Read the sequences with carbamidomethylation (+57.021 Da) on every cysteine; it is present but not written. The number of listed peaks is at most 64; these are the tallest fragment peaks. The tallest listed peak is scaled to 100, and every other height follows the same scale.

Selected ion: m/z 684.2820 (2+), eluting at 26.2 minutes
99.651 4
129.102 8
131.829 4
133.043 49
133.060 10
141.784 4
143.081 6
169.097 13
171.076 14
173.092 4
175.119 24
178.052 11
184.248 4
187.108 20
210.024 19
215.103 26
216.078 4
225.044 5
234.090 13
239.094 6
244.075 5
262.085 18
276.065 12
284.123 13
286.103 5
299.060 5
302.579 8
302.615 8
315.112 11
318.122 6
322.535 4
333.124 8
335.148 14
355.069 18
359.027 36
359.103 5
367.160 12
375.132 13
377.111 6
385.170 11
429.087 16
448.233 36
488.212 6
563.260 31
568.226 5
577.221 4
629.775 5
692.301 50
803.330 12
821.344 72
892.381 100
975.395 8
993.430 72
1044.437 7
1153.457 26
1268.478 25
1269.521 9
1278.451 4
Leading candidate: VDCTAEEDLCR - secure
Modified residues: only the fixed ones; Calculated monoisotopic mass: 1366.5493 Da; Share of listed intensity explained: 70%; Bond coverage: 10 of 10; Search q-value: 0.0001; Species: Aspergillus brasiliensis
Explained peaks: 175.119: y1, 335.148: y2, 448.233: y3, 563.260: y4, 692.301: y5, 821.344: y6, 892.381: y7, 993.430: y8, 1153.457: y9, 1268.478: y10, 215.103: b2, 375.132: b3, 318.122: y2-NH3, 803.330: y6-H2O, 488.212: y8-H2O++, 568.226: y9-H2O++, 187.108: a2, 173.092: TA internal, 234.090: CT-CO internal, 244.075: CT-H2O internal, 262.085: CT internal, 276.065: DC internal, 315.112: CTA-H2O internal, 333.124: CTA internal, 359.103: DCT-H2O internal, 377.111: DCT internal, 133.043: immonium C(cam)

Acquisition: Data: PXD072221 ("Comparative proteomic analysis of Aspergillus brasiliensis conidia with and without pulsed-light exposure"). Organism(s): Aspergillus brasiliensis CBS 101740. The sample: strain: CBS 101740; material: conidia; treatment: untreated control; dose: 0 J/cm2. Protease: trypsin. The peptides were measured on Q Exactive HF.